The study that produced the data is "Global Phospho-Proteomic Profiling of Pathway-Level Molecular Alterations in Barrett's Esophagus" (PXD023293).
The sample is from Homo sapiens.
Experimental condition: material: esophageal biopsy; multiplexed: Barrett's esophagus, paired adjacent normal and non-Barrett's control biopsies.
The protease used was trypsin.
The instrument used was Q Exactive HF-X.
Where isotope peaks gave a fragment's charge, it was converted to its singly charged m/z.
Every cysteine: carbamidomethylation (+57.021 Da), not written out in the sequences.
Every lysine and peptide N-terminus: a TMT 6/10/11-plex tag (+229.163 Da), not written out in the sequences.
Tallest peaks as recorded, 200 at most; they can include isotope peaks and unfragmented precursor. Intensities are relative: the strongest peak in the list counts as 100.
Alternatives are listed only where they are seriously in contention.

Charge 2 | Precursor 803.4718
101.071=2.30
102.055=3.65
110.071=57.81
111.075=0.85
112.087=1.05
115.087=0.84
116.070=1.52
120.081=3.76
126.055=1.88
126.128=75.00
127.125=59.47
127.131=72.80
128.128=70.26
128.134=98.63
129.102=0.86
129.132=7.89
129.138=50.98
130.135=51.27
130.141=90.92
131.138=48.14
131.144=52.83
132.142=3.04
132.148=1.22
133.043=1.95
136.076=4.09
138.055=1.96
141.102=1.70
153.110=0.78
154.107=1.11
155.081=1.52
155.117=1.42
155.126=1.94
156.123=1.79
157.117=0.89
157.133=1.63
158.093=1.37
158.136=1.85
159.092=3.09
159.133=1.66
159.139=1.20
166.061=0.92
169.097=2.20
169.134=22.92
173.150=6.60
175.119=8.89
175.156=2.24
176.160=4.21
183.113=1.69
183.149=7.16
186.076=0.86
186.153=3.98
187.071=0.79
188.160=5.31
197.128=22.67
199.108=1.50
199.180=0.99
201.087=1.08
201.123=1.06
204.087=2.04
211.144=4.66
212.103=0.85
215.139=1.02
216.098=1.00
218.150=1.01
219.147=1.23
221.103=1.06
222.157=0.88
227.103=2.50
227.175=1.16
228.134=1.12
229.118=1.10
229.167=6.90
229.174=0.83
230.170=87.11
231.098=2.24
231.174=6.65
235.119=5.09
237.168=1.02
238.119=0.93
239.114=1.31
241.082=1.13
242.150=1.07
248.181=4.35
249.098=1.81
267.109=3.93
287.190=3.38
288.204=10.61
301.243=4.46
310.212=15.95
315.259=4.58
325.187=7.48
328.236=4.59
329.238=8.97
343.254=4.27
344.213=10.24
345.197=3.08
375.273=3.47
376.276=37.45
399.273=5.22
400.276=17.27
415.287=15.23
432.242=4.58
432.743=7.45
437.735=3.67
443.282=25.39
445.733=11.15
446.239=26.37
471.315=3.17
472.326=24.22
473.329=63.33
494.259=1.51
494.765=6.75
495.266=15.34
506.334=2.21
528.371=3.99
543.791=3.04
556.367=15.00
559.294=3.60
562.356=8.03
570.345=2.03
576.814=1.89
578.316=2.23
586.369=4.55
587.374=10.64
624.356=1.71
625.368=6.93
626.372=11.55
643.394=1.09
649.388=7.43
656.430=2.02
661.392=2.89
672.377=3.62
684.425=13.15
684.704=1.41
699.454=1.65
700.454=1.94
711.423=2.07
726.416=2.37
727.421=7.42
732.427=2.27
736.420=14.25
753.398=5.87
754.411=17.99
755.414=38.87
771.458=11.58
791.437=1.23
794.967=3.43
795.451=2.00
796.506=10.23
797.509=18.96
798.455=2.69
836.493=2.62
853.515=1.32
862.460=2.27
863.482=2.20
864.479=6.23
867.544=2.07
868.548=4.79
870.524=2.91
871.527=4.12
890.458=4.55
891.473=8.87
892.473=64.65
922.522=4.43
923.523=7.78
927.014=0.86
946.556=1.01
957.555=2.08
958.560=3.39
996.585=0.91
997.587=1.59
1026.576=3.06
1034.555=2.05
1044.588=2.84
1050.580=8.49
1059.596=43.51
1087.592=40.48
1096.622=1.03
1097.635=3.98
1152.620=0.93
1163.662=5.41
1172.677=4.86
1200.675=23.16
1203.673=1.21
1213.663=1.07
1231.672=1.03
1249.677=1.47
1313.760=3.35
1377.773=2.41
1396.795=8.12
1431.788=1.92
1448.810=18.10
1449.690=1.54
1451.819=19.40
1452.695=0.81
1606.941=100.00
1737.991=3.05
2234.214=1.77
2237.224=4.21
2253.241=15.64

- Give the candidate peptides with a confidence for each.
  GGVIQSVSSWK (secure)

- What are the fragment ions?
  imm. Q 101.071, reporter ion 126.128, reporter ion 127.125, reporter ion 127.131, reporter ion 128.128, reporter ion 128.134, reporter ion 129.132, reporter ion 129.138, reporter ion 130.135, reporter ion 130.141, reporter ion 131.138, reporter ion 131.144, reporter ion iso1 132.142, reporter ion iso1 132.148, imm. W 159.092, whole tag 230.170, whole tag iso1 231.174, b1 287.190, b2 344.213, y1 376.276, a3 415.287, b3 443.282, a4 528.371, b4 556.367, y2 562.356, y3 649.388, a5 656.430, b5 684.425, y4 736.420, b6 771.458, b7 870.524, y6 922.522, b8 957.555, b9-H2O 1026.576, b9 1044.588, y7 1050.580, y8 1163.662

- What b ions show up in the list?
  b1, b2, b3, b4, b5, b6, b7, b8 and b9.

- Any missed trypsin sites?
  Count: 0.

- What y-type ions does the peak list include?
  y1, y2, y3, y4, y6, y7 and y8.